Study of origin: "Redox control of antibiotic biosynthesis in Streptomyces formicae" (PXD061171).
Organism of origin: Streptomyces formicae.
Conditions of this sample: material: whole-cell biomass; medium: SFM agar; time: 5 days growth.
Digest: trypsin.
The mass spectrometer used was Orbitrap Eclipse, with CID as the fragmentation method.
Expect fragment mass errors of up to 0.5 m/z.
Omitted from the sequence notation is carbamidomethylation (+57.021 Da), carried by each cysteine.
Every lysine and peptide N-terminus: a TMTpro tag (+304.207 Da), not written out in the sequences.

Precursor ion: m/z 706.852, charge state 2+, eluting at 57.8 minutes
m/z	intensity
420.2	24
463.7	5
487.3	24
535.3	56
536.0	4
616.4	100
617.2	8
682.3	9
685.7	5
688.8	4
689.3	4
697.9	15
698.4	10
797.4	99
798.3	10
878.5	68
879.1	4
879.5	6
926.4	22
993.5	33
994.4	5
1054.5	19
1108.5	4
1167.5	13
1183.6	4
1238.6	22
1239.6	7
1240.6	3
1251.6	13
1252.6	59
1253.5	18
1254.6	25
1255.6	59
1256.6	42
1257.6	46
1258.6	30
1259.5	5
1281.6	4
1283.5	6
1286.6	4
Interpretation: DDFDEQLAR
Probability correct: 99%
Modifications: only the fixed ones; Formula: C54[13C]7H94N14[15N]2O22; Backbone bonds with an ion: 8 of 8; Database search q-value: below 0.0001; Neutral mass: 1411.689 Da
Identified fragments:
420.2	24	b1
463.7	5	unknown
487.3	24	y4
535.3	56	b2
536.0	4	unknown
616.4	100	y5
617.2	8	y5 isotope
682.3	9	b3
685.7	5	unknown
688.8	4	unknown
689.3	4	unknown
697.9	15	prec-H2O 2+
698.4	10	unknown
797.4	99	b4
798.3	10	b4 isotope
878.5	68	y7
879.1	4	unknown
879.5	6	unknown
926.4	22	b5
993.5	33	y8
994.4	5	y8 isotope
1054.5	19	b6
1108.5	4	unknown
1167.5	13	b7
1183.6	4	unknown
1238.6	22	b8
1239.6	7	b8 isotope
1240.6	3	unknown
1251.6	13	unknown
1252.6	59	unknown
1253.5	18	unknown
1254.6	25	unknown
1255.6	59	unknown
1256.6	42	unknown
1257.6	46	unknown
1258.6	30	unknown
1259.5	5	unknown
1281.6	4	unknown
1283.5	6	unknown
1286.6	4	unknown